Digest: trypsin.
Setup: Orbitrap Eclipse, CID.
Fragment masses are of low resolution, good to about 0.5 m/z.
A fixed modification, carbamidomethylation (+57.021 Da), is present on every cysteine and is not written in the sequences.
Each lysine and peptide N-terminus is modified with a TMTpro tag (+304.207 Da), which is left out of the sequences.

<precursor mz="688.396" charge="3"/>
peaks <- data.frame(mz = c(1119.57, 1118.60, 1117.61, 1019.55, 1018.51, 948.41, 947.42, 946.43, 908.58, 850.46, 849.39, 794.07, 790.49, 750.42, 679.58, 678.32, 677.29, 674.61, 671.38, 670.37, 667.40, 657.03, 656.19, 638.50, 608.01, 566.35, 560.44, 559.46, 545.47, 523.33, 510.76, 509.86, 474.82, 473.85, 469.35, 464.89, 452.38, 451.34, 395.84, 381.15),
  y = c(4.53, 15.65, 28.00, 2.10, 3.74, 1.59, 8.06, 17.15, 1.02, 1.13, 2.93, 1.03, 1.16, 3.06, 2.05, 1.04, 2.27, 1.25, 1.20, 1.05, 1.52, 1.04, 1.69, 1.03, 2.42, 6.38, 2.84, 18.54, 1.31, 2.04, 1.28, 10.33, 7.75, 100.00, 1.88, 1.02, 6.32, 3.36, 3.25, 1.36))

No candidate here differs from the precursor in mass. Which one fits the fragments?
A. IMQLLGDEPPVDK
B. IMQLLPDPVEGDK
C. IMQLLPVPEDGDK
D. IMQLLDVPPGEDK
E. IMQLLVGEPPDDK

IMQLLDVPPGEDK (D). b and y ions with a match: 4 for A, 6 for B, 4 for C, 10 for D and 4 for E.

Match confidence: 0.99
Interpreted peaks: y6²⁺ at 473.85, b7 at 1117.61, b7²⁺ at 559.46, y6 at 946.43, b7 isotope at 1118.60, b6²⁺ at 509.86, y6 isotope at 947.42, y2 at 566.35, b6 at 1018.51, y1 at 451.34, y5 at 849.39, b8²⁺ at 608.01, b6 isotope at 1019.55, y7²⁺ at 523.33, y5 isotope at 850.46